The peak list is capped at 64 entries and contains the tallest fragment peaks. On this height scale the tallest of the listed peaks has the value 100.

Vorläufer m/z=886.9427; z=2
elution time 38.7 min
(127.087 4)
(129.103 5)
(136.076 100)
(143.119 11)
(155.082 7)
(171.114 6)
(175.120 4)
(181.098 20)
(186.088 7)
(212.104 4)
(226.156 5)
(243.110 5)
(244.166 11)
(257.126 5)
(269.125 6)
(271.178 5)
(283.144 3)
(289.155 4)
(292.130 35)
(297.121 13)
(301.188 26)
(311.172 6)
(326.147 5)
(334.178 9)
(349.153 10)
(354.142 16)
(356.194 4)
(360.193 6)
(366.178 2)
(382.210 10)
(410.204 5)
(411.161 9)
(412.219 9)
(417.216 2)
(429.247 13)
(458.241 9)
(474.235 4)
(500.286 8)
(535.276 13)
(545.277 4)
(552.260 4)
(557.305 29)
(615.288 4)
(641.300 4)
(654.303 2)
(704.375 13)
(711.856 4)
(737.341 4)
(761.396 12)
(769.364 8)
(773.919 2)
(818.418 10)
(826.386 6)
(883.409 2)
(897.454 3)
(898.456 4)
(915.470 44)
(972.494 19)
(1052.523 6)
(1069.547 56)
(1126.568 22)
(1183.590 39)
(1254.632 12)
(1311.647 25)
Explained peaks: 127.087 -> GP-CO internal, 129.103 -> y1-H2O, 136.076 -> immonium Y, 143.119 -> a2, 155.082 -> GP internal, 171.114 -> b2, 186.088 -> QG internal, 212.104 -> GGP internal, 226.156 -> y2-H2O, 243.110 -> GAGG internal, 244.166 -> y2, 257.126 -> QGA internal, 269.125 -> GGPG internal, 292.130 -> YQ internal, 301.188 -> y3, 334.178 -> b3, 349.153 -> YQG internal, 366.178 -> PGPGG internal, 412.219 -> y4-NH3, 429.247 -> y4, 458.241 -> y10 2+, 500.286 -> y5, 535.276 -> y12 2+, 557.305 -> y6, 704.375 -> y7, 761.396 -> y8, 818.418 -> y9, 915.470 -> y10, 972.494 -> y11, 1052.523 -> y12-NH3, 1069.547 -> y12, 1126.568 -> y13, 1183.590 -> y14, 1254.632 -> y15, 1311.647 -> y16
Top candidate: GLYQGAGGPGPGGFGAQGPK, 99%
Modifications: none; Monoisotopic mass: 1771.8642 Da; Precursor mass error: +3.8 ppm; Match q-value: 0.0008; Protein match: Heat shock 70 kDa protein 1A (HSPA1A, P0DMV8); Protein positions: 609-628; Precursor neutral mass: 1771.871 Da; Specificity: one end was not made by the enzyme

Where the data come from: This sample is of Homo sapiens origin. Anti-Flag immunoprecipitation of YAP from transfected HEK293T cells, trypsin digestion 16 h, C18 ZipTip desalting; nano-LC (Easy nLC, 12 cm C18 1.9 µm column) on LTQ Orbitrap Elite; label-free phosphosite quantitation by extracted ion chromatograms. The sample: strain: HEK293T; material: cells; genotype: Flag-YAP with HA-TAK1 overexpression; extract: anti-Flag immunoprecipitate (YAP). The digestion used trypsin. The instrument in this experiment was LTQ Orbitrap Elite; ions were fragmented by HCD.